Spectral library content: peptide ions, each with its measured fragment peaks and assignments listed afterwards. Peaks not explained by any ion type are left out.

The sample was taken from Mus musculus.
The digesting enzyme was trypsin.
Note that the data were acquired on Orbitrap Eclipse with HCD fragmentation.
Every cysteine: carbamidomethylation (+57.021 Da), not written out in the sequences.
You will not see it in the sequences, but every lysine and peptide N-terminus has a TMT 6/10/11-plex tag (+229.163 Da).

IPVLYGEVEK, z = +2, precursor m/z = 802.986
136.076 -> I=36 [imm(Y)]
169.133 -> I=100 [PV-CO internal]
197.128 -> I=114 [PV internal]
230.170 -> I=999 [tag ion]
249.160 -> I=16 [LY-CO internal]
277.154 -> I=10 [LY internal]
310.212 -> I=72 [PVL internal]
315.259 -> I=347 [a1]
343.254 -> I=295 [b1]
350.134 -> I=17 [YGE internal]
376.275 -> I=195 [y1]
440.307 -> I=34 [b2]
473.276 -> I=12 [PVLY internal]
487.307 -> I=12 [y2-H2O]
505.318 -> I=108 [y2]
511.380 -> I=24 [a3]
539.375 -> I=57 [b3]
604.386 -> I=86 [y3]
624.464 -> I=12 [a4]
652.459 -> I=43 [b4]
659.339 -> I=30 [PVLYGE internal]
733.428 -> I=33 [y4]
790.450 -> I=119 [y5]
815.522 -> I=15 [b5]
953.513 -> I=126 [y6]
1001.585 -> I=23 [b7]
1066.597 -> I=85 [y7]
1165.665 -> I=26 [y8]
1244.706 -> I=12 [y9-H2O]
1262.717 -> I=222 [y9]
ID confidence: 99%